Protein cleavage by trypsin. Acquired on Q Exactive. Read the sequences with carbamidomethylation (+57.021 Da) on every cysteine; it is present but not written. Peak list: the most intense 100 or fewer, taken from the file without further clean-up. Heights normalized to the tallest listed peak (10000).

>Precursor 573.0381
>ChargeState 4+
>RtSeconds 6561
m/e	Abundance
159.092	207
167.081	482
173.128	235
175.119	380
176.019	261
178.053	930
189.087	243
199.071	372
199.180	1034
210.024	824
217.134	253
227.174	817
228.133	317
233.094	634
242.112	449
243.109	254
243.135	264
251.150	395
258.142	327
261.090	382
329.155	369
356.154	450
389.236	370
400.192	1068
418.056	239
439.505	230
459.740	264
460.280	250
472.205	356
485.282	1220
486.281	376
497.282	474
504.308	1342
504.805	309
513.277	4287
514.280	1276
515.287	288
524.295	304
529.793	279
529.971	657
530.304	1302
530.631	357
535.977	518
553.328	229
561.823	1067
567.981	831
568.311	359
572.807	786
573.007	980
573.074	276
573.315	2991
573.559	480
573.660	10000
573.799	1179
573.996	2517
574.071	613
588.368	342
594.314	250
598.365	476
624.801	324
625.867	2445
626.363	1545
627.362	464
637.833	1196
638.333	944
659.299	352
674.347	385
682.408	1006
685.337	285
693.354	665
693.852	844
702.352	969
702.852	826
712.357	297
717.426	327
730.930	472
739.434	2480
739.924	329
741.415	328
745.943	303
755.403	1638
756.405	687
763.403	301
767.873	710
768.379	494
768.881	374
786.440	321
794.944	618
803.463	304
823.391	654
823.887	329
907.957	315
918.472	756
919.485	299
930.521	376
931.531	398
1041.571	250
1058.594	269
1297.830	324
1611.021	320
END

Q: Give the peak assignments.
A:
389.236 → y(3) +LEK
460.280 → y(4) +A
588.368 → y(5) +K
930.521 → y(8) +DVQ
529.793 → y(9)^2 +Q
594.314 → y(10)^2 +E
637.833 → y(11)^2 +S
702.352 → y(12)^2 +E
767.873 → y(13)^2 +M
329.155 → b(3) +RGD
400.192 → b(4) +A
513.277 → b(5) +L
755.403 → b(7) +IE
258.142 → y(2)-H2O
693.354 → y(12)-H2O^2
823.391 → y(14)-H2O^2
485.282 → a(5)
472.205 → internal EQDV
486.281 → a(5) isotope
514.280 → b(5) isotope
515.287 → b(5) 2nd isotope
638.333 → y(11)^2 isotope
693.852 → y(12)-H2O^2 isotope
702.852 → y(12)^2 isotope
756.405 → b(7) isotope
768.379 → y(13)^2 isotope
768.881 → y(13)^2 2nd isotope
823.887 → y(14)-H2O^2 isotope
931.531 → y(8) isotope

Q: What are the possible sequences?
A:
* RGDALIEMESEQDVQKALEK (99%)